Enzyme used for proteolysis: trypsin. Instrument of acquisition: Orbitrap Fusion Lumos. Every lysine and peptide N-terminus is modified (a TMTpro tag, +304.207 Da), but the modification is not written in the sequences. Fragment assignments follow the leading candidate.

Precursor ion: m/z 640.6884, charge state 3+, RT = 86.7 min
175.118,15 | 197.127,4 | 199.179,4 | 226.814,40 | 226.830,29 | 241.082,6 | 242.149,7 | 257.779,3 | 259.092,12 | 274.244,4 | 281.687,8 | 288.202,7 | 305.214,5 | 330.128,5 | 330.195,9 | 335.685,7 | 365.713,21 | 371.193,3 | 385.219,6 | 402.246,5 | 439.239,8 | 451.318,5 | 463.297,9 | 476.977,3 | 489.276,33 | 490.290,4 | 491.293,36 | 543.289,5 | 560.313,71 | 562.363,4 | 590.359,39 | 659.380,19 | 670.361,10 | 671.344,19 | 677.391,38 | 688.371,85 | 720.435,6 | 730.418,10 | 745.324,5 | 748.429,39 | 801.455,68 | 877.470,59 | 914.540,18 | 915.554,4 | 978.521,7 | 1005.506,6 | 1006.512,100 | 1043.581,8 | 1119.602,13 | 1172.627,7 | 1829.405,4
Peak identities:
m/z 175.118: y1
m/z 241.082: internal EE-H2O
m/z 242.149: internal LQ
m/z 259.092: internal EE
m/z 288.202: y2
m/z 305.214: tag ion
m/z 330.128: internal AEE
m/z 335.685: y6-H2O(2+)
m/z 385.219: y3-NH3
m/z 402.246: y3
m/z 463.297: a1
m/z 489.276: y4
m/z 491.293: b1
m/z 543.289: y5-NH3
m/z 560.313: y5
m/z 562.363: a2
m/z 590.359: b2
m/z 659.380: b3-H2O
m/z 670.361: y6-H2O
m/z 671.344: y6-NH3
m/z 677.391: b3
m/z 688.371: y6
m/z 720.435: a4
m/z 730.418: b4-H2O
m/z 748.429: b4
m/z 801.455: y7
m/z 877.470: b5
m/z 914.540: y8
m/z 978.521: a6
m/z 1006.512: b6
m/z 1043.581: y9
m/z 1119.602: b7
m/z 1172.627: y10
Top hit: WVSAEEILQASNLR [99%]
Mods: only the fixed ones
Chemical formula: C79[13C]7H139N21[15N]2O26
Explained intensity: 82%
Backbone bonds with an ion: 13 of 13
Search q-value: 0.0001
Precursor neutral mass: 1919.043 Da